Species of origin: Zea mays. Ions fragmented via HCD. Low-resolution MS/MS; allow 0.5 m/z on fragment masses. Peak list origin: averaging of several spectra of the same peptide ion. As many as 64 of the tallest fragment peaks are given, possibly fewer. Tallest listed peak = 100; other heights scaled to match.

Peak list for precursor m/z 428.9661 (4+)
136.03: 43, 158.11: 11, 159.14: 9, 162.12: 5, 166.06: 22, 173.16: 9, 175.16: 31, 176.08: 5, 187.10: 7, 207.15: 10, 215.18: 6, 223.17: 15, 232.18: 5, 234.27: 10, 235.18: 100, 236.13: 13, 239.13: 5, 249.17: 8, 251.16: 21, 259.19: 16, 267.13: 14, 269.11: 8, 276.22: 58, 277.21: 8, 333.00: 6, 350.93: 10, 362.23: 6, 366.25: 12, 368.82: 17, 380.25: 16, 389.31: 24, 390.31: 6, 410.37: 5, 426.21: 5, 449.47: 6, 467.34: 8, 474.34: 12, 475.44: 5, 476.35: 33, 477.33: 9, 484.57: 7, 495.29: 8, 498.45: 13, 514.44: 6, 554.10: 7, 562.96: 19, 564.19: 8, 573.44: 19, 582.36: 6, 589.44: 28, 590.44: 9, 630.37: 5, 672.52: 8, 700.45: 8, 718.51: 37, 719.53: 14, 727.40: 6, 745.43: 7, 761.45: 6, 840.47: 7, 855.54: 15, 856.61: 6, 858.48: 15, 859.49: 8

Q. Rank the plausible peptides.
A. PHMESYLHEISITR - 99%

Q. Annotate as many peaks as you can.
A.
- 175.16: y1
- 276.22: y2
- 389.31: y3
- 476.35: y4
- 589.44: y5
- 718.51: y6
- 855.54: y7
- 235.18: b2
- 366.25: b3
- 495.29: b4
- 582.36: b5
- 745.43: b6
- 858.48: b7
- 498.45: b8++
- 562.96: b9++
- 158.11: y1-NH3
- 259.19: y2-NH3
- 700.45: y6-H2O
- 727.40: b6-H2O
- 840.47: b7-H2O
- 207.15: a2
- 136.03: immonium Y
- 390.31: y3 isotope
- 477.33: y4 isotope
- 590.44: y5 isotope
- 856.61: y7 isotope
- 859.49: b7 isotope

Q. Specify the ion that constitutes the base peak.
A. For m/z 235.18, the assignment is b2: the first 2 residues (PH), charge 1+.

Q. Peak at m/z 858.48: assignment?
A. Assignment for m/z 858.48: b7, i.e. the first 7 residues (PHMESYL), charge 1+.

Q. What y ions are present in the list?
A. y1, y2, y3, y4, y5, y6 and y7.